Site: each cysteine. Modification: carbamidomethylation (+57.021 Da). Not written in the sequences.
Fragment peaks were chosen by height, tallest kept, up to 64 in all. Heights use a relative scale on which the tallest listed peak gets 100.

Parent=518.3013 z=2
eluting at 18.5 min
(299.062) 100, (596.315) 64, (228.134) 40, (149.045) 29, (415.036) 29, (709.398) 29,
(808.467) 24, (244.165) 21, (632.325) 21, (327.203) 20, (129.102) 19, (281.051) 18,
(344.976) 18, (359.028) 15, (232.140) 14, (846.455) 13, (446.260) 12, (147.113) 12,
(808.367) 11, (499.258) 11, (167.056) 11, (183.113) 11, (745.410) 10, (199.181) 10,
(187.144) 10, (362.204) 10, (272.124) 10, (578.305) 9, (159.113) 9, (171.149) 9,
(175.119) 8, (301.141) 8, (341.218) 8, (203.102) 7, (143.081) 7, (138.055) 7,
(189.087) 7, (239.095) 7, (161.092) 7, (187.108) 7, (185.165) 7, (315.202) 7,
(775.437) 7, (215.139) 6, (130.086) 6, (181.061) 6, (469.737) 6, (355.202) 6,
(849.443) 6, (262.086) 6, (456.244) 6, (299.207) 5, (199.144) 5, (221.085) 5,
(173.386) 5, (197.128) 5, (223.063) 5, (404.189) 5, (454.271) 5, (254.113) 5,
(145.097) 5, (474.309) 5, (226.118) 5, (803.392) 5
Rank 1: GAVVLPHGTGK - very strong
Formula: C46H78N14O13; Monoisotopic mass: 1034.5873 Da; Mass error: +0.7 ppm; Matched intensity: 32%
Interpreted peaks: 129.102 y1-H2O; 130.086 y1-NH3; 147.113 y1; 187.108 y2-NH3; 228.134 b3; 299.207 a4; 327.203 b4; 355.202 y7 2+; 362.204 y4; 454.271 y9 2+; 499.258 y5; 578.305 y6-H2O; 596.315 y6; 709.398 y7; 808.467 y8

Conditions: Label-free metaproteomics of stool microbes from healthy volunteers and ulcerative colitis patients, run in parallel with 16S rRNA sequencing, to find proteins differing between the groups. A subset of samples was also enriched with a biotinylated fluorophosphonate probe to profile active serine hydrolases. Sample details: organism: human gut microbiota; material: fecal microbes (stool). Digestion: trypsin. Instrument: Orbitrap Fusion (fragmentation by HCD).